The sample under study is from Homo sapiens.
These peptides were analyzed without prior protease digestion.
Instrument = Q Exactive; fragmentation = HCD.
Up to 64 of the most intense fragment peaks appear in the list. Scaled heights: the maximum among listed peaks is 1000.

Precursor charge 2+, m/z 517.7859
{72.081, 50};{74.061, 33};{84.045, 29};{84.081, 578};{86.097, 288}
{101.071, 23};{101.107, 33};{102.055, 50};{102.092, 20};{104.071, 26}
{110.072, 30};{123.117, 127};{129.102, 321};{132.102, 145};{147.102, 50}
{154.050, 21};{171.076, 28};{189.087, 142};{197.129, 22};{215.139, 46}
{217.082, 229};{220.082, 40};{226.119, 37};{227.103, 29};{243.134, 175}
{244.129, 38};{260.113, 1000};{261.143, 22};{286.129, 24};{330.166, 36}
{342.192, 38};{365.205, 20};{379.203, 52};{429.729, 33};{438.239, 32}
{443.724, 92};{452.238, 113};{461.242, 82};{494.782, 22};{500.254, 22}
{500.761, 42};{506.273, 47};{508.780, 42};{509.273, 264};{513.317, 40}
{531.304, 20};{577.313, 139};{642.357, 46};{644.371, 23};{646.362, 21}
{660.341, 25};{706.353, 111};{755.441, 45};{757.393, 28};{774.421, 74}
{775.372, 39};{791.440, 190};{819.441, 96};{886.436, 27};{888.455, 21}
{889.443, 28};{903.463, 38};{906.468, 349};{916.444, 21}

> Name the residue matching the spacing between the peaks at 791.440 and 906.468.
Between the peaks lies a gap of 115.028, matching aspartate (D), for which the residue mass is 115.027.

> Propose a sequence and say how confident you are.
KDFRVQEL (prob. 0.99)

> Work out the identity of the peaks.
84.081 imm. K-NH3, 906.468 y7, 86.097 imm. L/I, 509.273 precursor-NH3++, 791.440 y6, 243.134 y2-H2O, 132.102 y1, 452.238 b7++, 443.724 b7-NH3++, 774.421 b6, 379.203 b6-NH3++, 72.081 imm. V, 102.055 imm. E, 508.780 precursor-H2O++, 903.463 b7, 244.129 b2, 226.119 b2-H2O, 101.107 a1, 227.103 b2-NH3, 84.045 imm. E-H2O, 757.393 b6-NH3, 889.443 y7-NH3, 886.436 b7-NH3, 644.371 y5, 101.071 imm. Q, 261.143 y2, 888.455 y7-H2O, 646.362 b5, 531.304 internal-FRVQ